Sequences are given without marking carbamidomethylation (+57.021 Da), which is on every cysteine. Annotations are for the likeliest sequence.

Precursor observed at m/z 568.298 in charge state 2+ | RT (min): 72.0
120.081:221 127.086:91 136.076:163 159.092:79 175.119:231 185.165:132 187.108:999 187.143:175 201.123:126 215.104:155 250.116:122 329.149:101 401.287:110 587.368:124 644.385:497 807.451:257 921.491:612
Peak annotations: 136.08 = Imm-Y, 159.09 = Imm-W, 175.12 = y1, 187.11 = a2, 215.10 = b2, 329.15 = b3, 401.29 = y3, 587.37 = y4, 644.39 = y5, 807.45 = y6, 921.49 = y7
Suggested sequence: DVNYGWIIR
Probability correct: 99%
Modifications: none
Molecular formula: C53H78N14O14
Calculated mass: 1134.5822 Da
Intensity explained: 79%
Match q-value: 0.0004
Protein match: Cytochrome b (MT-CYB, P00156)
Order taken from the database: D1-V2

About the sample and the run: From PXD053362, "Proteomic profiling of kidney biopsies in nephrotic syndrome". Sample species: Homo sapiens. The sample: material: laser-microdissected kidney biopsy tissue (FFPE); clinical group: idiopathic nephrotic syndrome. Digestion of the proteins employed trypsin. Precursors were fragmented using HCD; instrument: Orbitrap Exploris 480.